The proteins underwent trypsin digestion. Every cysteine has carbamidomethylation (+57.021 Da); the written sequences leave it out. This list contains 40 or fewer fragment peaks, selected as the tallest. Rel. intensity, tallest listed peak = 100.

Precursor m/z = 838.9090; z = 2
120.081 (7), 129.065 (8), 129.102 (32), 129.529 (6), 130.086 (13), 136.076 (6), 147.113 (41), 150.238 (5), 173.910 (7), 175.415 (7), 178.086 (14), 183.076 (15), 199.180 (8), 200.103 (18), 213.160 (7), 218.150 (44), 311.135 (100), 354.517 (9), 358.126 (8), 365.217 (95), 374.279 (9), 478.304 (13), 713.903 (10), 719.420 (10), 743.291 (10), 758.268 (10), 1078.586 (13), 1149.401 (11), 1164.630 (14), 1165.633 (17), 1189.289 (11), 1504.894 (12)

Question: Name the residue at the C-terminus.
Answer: That is lysine (K).

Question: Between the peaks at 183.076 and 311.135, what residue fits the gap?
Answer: It works out to 128.059, which fits glutamine (Q) (residue mass 128.059).

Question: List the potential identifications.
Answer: {"(pyro)-QAQSDSTEQQLIFAK": 0.99}

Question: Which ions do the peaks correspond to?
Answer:
147.113: y1
218.150: y2
365.217: y3
478.304: y4
1164.630: y10
183.076: b2
311.135: b3
129.102: y1-18
130.086: y1-17
200.103: internal-AQ
120.081: immonium F
1165.633: y10 M+1

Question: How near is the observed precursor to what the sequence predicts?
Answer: The calculated m/z equals 838.9099; accordingly, the error equals -1.1 ppm.